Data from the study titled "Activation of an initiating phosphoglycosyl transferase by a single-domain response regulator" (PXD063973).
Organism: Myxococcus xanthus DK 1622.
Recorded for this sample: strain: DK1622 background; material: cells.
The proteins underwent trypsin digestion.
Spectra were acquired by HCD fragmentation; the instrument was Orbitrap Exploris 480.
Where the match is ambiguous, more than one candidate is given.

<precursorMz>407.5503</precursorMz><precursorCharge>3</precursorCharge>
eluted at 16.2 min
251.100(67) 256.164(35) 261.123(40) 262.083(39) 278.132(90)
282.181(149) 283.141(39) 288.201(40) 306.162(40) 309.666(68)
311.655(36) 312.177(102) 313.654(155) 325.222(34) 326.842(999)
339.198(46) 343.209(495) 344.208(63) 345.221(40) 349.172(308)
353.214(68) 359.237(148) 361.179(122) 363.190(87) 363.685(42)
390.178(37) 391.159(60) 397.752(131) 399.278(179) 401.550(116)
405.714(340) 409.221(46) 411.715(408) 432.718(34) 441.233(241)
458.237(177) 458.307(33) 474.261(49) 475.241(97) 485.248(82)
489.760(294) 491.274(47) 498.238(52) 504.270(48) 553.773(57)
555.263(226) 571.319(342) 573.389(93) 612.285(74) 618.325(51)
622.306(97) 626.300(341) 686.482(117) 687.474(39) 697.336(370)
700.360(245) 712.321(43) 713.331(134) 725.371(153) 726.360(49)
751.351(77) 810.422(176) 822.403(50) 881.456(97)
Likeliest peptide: ELPALAAGHEGR
Confidence: 99%
Modifications: none
Formula: C52H85N17O17
Intensity explained: 48%
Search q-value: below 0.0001
From protein: Polyketide synthase type I (MXAN_4529, Q1D3S6)
Protein positions: 1300-1311
Precursor neutral mass: 1219.629 Da
Marked peaks: internal ALA at 256.16; y5++ at 278.13; internal LPA at 282.18; y6++ at 313.65; y10+++ at 326.84; y7++ at 349.17; y3 at 361.18; p-H2O+++ at 401.55; y8++ at 405.71; y9-NH3++ at 432.72; y9++ at 441.23; y10++ at 489.76; y4 at 498.24; y5 at 555.26; y6 at 626.30; y7 at 697.34; y8 at 810.42; y9 at 881.46